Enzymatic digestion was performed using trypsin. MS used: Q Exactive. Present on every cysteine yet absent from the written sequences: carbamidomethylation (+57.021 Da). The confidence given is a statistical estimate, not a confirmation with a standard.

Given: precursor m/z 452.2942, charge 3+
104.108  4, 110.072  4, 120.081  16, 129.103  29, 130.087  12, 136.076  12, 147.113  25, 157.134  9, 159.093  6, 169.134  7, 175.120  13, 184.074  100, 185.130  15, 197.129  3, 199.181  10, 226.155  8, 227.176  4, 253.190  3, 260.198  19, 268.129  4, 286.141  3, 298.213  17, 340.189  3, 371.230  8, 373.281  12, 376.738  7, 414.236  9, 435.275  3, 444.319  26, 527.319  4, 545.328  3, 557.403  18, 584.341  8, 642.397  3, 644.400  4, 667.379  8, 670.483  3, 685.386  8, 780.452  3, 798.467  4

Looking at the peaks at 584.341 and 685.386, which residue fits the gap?
The residue matching the gap of 101.045 is threonine (T), residue mass 101.048.

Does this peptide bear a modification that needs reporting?
None.

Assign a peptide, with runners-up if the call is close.
  KPSTIGTLLALLK (confident, 99%)

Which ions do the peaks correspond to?
129.103 y1-H2O, 444.319 y4, 147.113 y1, 260.198 y2, 557.403 y5, 298.213 internal LLA, 373.281 y3, 130.087 y1-NH3, 414.236 b4, 667.379 b7-H2O, 685.386 b7, 584.341 b6, 226.155 b2, 268.129 internal PST-H2O, 798.467 b8, 527.319 b5, 670.483 y6, 286.141 internal PST